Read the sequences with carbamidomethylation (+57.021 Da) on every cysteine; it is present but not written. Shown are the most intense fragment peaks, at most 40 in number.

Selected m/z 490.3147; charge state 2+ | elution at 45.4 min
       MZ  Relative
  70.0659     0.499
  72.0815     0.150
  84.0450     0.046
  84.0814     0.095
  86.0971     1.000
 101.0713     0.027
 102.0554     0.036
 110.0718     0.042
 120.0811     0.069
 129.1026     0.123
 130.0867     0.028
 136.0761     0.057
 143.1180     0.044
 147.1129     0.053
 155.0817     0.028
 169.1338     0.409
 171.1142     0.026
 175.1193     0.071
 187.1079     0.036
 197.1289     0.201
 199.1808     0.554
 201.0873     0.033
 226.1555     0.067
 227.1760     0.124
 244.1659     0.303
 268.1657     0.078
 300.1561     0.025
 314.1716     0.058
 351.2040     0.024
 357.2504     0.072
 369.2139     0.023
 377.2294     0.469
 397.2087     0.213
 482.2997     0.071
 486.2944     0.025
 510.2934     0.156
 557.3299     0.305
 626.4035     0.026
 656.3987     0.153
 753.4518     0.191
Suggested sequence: ILPVAELPK
Posterior probability: 0.99
Lower-ranked matches: none
Modifications: none | Formula: C47H82N10O12 | Theoretical neutral mass: 978.6114 Da | Protein's organism: Streptomyces peucetius | Order taken from the database: none
Labelled peaks:
- immonium L/I, 86.10
- a2, 199.18
- immonium P, 70.07
- y7 2+, 377.23
- PV-CO internal, 169.13
- y5, 557.33
- y2, 244.17
- PVAE internal, 397.21
- PV internal, 197.13
- y7, 753.45
- PVAEL internal, 510.29
- y6, 656.40
- immonium V, 72.08
- b2, 227.18
- y1-H2O, 129.10
- immonium K-NH3, 84.08
- PVA internal, 268.17
- y3, 357.25
- y2-H2O, 226.16
- AEL internal, 314.17
- y1, 147.11
- immonium E-H2O, 84.05
- VA-CO internal, 143.12
- immonium E, 102.06
- AE internal, 201.09
- y1-NH3, 130.09
- VA internal, 171.11
- VAE internal, 300.16
- y4, 486.29

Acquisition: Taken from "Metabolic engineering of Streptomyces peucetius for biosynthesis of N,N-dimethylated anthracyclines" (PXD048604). The sample was obtained from Streptomyces peucetius subsp. caesius. The proteins had been digested by trypsin. Instrument used: Q Exactive HF. Fragmentation used: HCD.